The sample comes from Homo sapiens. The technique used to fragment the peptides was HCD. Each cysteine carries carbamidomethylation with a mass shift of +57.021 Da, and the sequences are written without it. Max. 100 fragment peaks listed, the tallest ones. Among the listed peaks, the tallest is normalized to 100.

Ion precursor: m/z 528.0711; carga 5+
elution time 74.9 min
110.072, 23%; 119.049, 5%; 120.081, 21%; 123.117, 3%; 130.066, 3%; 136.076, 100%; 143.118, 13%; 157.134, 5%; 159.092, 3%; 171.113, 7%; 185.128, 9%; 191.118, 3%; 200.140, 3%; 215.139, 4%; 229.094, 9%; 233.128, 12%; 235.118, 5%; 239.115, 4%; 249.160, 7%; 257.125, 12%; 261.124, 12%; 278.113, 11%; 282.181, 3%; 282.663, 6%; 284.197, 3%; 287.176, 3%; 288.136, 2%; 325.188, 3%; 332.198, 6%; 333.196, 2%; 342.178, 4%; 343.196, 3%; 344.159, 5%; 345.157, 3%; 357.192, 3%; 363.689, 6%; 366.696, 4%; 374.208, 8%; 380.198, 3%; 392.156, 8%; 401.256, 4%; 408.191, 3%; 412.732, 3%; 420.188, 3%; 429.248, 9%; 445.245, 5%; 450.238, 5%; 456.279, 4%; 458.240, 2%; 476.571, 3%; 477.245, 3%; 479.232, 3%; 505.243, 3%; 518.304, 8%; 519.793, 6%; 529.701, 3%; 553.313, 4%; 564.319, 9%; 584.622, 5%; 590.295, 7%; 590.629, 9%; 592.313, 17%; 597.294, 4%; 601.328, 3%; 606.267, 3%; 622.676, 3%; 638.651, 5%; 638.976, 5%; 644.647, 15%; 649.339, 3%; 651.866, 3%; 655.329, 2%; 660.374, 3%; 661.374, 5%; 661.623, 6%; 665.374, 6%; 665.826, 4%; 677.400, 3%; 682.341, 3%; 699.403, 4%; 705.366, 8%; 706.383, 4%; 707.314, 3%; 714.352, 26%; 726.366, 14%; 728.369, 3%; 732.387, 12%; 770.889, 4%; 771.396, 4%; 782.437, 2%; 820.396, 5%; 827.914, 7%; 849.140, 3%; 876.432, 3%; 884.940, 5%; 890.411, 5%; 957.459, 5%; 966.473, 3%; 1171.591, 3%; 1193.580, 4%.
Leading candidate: IAFPYLYNNLPHHVHLTWYHT - high, 99%
Molecular formula: C129H174N32O29
Theoretical neutral mass: 2635.3124 Da
Error: +2.5 ppm
Observed mass: 2635.319 Da
Peak labels: {"110.072": "H immonium", "120.081": "F immonium", "136.076": "Y immonium", "157.134": "a2", "159.092": "W immonium", "185.128": "b2", "215.139": "LT internal", "229.094": "NN internal", "233.128": "PY-CO internal", "235.118": "PH internal", "239.115": "y2-H2O", "257.125": "y2", "261.124": "PY internal", "278.113": "YN internal", "288.136": "TW internal", "325.188": "NLP internal", "332.198": "b3", "342.178": "NNL internal", "345.157": "y5-H2O^2", "374.208": "PYL internal", "392.156": "YNN internal", "401.256": "a4", "408.191": "FPY internal", "420.188": "y3", "429.248": "b4", "476.571": "y11^3", "479.232": "y7^2", "505.243": "LYNN internal", "564.319": "a5", "590.295": "y14^3", "590.629": "y14^3 isotope", "592.313": "b5", "597.294": "y9^2", "606.267": "y4", "644.647": "y15^3", "665.826": "y10^2", "682.341": "y16^3", "707.314": "y5", "714.352": "y11^2", "770.889": "y12^2", "771.396": "y12^2 isotope", "820.396": "y6", "827.914": "y13^2", "876.432": "y14-NH3^2", "884.940": "y14^2", "957.459": "y7", "966.473": "y15^2", "1193.580": "y9"}